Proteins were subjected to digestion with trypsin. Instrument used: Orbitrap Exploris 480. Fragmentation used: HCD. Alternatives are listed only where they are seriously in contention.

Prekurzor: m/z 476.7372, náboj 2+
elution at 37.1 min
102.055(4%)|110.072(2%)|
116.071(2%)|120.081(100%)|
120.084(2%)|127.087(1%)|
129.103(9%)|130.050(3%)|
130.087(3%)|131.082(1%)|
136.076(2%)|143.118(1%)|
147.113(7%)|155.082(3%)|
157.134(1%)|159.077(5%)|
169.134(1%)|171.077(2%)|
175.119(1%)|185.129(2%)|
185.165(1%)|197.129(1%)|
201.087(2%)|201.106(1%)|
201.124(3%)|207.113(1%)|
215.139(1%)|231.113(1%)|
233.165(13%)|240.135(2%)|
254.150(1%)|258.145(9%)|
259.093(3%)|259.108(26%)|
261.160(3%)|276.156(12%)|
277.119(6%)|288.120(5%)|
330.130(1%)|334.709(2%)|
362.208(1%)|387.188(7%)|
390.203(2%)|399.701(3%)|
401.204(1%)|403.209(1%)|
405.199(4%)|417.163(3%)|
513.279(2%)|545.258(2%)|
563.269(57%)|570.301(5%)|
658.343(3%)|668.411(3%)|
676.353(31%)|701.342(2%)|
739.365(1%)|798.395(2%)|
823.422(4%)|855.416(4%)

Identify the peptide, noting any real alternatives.
- [+42.0106]-SFLSAEEK 0.99

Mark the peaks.
a1: 102.055
imm(F): 120.081
y1-H2O: 129.103
b1: 130.050
y1-NH3: 130.087
SA-CO internal: 131.082
y1: 147.113
SA internal: 159.077
AE internal: 201.087
LS internal: 201.124
FL-CO internal: 233.165
y2-H2O: 258.145
EE internal: 259.093
b2-H2O: 259.108
FL internal: 261.160
y2: 276.156
b2: 277.119
SAE internal: 288.120
AEE internal: 330.130
a3: 362.208
y3-H2O: 387.188
b3: 390.203
LSAE internal: 401.204
y7-H2O^2: 403.209
y3: 405.199
SAEE internal: 417.163
y5-H2O: 545.258
y5: 563.269
y6-H2O: 658.343
y6: 676.353
y7: 823.422